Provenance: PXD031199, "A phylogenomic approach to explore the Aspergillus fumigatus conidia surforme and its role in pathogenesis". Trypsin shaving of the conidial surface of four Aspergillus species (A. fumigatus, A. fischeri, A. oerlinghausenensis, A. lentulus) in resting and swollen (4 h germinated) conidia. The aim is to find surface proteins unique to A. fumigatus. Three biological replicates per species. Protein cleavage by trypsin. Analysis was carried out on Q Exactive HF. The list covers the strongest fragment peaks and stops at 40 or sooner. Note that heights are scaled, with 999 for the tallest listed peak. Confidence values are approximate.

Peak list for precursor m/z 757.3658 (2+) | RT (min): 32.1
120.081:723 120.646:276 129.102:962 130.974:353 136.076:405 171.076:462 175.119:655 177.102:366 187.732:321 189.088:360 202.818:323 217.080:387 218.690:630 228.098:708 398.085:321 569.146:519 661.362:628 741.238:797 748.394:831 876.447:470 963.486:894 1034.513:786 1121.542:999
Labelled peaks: 175.119: y1+; 661.362: y6+; 748.394: y7+; 876.447: y8+; 963.486: y9+; 1034.513: y10+; 1121.542: y11+; 189.088: b2+; 171.076: b2-H2O+; 228.098: b3-H2O+; 120.081: imm. F
Rank 1: STGFSASQSSGTLQR - very strong
Modified residues: none
Molecular formula: C61H100N20O25
Monoisotopic mass: 1512.7168 Da
Intensity explained: 57%
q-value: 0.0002
Precursor neutral mass: 1512.717 Da
Stretches of unproven order: S1-T2, G3-F4, S10-Q14